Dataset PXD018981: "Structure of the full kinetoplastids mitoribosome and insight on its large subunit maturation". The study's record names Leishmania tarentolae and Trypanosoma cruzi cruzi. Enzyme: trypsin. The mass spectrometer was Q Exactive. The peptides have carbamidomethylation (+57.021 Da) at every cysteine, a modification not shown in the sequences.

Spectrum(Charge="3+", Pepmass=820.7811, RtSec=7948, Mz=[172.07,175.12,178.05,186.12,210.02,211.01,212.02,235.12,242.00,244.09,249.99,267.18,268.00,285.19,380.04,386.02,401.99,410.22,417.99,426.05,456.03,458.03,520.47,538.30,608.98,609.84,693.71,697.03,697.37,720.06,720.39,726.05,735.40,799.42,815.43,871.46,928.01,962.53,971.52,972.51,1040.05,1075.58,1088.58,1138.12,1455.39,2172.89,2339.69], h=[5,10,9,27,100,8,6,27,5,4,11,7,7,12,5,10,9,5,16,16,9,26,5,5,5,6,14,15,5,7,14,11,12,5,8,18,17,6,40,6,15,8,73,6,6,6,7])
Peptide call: GKVPHSLIYNIYPYLEEIRR
Conf.: 90%
Modified residues: none
Formula: C115H178N30O30
Precursor mass error: -4.5 ppm
Share of listed intensity explained: 37%
Neutral mass: 2459.321 Da
Residues the ladder does not order: G1-K2, I8-Y12, P13-R19
Ion assignments: 175.12 is y(1), 1075.58 is y(8), 538.30 is y(8)++, 871.46 is y(13)++, 928.01 is y(14)++, 971.52 is y(15)++, 1040.05 is y(16)++, 1088.58 is y(17)++, 1138.12 is y(18)++, 186.12 is b(2), 285.19 is b(3), 962.53 is y(15)-H2O++, 267.18 is b(3)-H2O